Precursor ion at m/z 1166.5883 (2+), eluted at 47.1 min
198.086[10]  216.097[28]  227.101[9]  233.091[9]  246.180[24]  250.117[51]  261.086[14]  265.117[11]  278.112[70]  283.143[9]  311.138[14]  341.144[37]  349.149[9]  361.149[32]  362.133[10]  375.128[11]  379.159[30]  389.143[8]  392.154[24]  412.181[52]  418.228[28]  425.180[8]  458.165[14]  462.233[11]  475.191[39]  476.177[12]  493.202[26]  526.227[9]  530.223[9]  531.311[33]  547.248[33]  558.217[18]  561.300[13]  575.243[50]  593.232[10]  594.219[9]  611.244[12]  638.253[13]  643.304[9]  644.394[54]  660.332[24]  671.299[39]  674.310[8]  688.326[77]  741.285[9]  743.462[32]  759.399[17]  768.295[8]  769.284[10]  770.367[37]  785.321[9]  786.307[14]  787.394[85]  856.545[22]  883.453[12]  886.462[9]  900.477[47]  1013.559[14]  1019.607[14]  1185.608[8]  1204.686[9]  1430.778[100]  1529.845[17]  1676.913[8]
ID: NYNTYFVPENAYLVIIGDVK - near certain, 99%
Molecular formula: C110H162N24O32 | Calculated monoisotopic mass: 2331.1787 Da | Precursor error: -7.1 ppm | Explained intensity: 67% | Species: Flavobacterium johnsoniae | Observed mass: 2331.162 Da
Identified fragments: 198.086 internal NT-H2O, 216.097 internal NT, 227.101 internal PE, 246.180 y2, 250.117 a2, 261.086 b2-NH3, 265.117 internal TY, 278.112 b2, 283.143 internal YF-CO, 311.138 internal YF, 341.144 internal PEN, 349.149 internal NAY, 361.149 internal YNT-H2O, 375.128 b3-NH3, 379.159 internal YNT, 392.154 b3, 412.181 internal TYF, 418.228 y4, 462.233 internal NAYL, 475.191 b4-H2O, 476.177 b4-NH3, 493.202 b4, 526.227 internal NTYF, 531.311 y5, 575.243 internal PENAY, 638.253 b5-H2O, 644.394 y6, 688.326 internal PENAYL, 743.462 y7, 785.321 b6-H2O, 786.307 b6-NH3, 856.545 y8, 1019.607 y9, 1204.686 y11, 1430.778 y13, 1529.845 y14, 1676.913 y15

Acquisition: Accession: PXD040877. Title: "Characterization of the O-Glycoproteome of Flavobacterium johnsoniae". Sample source (organism): Flavobacterium johnsoniae UW101. The sample: strain: UW101; material: soluble fraction; extract: SDS-PAGE gel bands, trypsin digest. The sample was digested using trypsin. For these measurements the instrument was Orbitrap Fusion Lumos.